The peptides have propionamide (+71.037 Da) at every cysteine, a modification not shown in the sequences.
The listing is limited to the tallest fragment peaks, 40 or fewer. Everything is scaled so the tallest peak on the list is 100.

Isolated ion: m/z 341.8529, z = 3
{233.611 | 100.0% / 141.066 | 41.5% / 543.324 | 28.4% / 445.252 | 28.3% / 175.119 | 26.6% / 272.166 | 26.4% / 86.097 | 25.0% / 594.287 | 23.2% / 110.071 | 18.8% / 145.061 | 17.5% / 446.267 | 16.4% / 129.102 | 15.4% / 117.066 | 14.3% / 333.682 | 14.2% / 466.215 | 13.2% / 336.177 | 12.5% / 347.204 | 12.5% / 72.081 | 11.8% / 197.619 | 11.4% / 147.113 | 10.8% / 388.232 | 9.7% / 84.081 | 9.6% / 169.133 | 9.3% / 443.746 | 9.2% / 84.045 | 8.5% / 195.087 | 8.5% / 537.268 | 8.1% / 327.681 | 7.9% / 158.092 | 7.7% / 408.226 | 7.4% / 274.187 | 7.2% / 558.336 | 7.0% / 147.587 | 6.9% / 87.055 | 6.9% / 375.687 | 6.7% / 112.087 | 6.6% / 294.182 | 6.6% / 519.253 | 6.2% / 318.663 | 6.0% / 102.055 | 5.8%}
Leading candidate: HRGDLGNVR [99%]
Mods: none | Error: -0.1 ppm | Bond coverage: 7 of 8 | Protein: Copper chaperone for superoxide dismutase (CCS, E1BE86) | Residues: 164-172 | Species: Bos taurus
Peak annotations:
ion	m/z
imm V	72.081
imm L/I	86.097
imm N	87.055
imm H	110.071
imm R-NH3	112.087
b2++	147.587
y1-NH3	158.092
y1	175.119
b4++	233.611
y2	274.187
b6++	318.663
p-NH3+++	336.177
b7++	375.687
y3	388.232
y8++	443.746
y4	445.252
b4	466.215
y5	558.336

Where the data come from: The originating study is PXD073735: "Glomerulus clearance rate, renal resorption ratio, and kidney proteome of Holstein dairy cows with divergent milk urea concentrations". In terms of species, the sample is from Bos taurus. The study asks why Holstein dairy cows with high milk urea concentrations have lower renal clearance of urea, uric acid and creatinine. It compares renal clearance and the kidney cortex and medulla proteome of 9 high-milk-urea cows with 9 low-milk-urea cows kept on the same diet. Sample details: strain: German Holstein; material: kidney cortex and medulla; medium: total mixed ration, 15% crude protein. Proteins were digested with trypsin. The instrument used was Q Exactive HF.